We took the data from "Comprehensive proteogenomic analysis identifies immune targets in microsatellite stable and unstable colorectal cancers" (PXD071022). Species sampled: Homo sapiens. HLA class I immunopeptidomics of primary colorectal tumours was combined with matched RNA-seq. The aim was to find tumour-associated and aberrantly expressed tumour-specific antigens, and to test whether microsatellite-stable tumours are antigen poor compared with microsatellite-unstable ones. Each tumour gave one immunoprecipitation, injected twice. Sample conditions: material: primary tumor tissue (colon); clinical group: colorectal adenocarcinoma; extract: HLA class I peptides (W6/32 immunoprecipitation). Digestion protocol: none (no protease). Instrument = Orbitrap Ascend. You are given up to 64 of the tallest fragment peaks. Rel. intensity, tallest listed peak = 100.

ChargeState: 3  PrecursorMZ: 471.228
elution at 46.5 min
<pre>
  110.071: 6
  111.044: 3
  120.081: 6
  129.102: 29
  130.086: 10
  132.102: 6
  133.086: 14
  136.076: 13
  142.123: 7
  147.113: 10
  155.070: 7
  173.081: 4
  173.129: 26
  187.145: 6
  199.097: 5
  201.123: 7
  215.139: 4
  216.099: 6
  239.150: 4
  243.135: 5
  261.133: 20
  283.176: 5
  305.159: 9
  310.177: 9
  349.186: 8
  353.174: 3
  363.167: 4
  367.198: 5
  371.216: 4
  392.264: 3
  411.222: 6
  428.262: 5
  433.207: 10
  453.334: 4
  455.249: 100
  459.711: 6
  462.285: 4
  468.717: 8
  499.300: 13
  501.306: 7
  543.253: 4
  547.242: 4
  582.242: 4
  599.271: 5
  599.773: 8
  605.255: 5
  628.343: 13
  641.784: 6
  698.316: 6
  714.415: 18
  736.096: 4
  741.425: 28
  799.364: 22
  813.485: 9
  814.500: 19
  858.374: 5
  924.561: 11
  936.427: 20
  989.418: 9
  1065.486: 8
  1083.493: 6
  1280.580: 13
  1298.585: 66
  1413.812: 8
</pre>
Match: ITNFHTEQMYK (0.99)
Elemental formula: C63H94N16O19S; Theoretical neutral mass: 1410.6602 Da; Intensity explained: 36%; Backbone bonds with an ion: 8 of 10; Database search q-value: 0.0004; Measured neutral mass: 1410.662 Da
Explained peaks: 110.071 is imm H | 120.081 is imm F | 129.102 is y1-H2O | 130.086 is y1-NH3 | 136.076 is imm Y | 147.113 is y1 | 187.145 is a2 | 215.139 is b2 | 310.177 is y2 | 363.167 is int. TNF | 459.711 is y7-H2O++ | 468.717 is y7++ | 599.271 is y9++ | 698.316 is y5 | 799.364 is y6 | 936.427 is y7 | 1065.486 is y8-H2O | 1083.493 is y8 | 1280.580 is y10-H2O | 1298.585 is y10